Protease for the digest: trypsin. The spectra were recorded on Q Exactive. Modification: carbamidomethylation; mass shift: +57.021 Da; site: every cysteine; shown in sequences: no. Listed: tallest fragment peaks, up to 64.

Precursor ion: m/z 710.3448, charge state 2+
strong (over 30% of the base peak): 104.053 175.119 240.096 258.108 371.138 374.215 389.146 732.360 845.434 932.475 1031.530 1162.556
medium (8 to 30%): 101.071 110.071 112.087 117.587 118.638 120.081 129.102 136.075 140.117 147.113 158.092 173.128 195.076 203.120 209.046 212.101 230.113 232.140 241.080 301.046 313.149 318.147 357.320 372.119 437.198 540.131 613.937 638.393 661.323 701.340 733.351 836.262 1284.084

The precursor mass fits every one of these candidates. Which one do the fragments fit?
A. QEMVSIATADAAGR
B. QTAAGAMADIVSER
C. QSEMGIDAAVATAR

Option A, QEMVSIATADAAGR.

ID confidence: 0.99
Fragment matches:
175.119	y1
232.140	y2
374.215	y4
661.323	y7
732.360	y8
845.434	y9
932.475	y10
1031.530	y11
258.108	b2
389.146	b3
158.092	y1-NH3
240.096	b2-H2O
241.080	b2-NH3
371.138	b3-H2O
372.119	b3-NH3
101.071	a1
230.113	a2
701.340	precursor-H2O(2+)
318.147	internal-MVS
104.053	immonium M
112.087	immonium R-NH3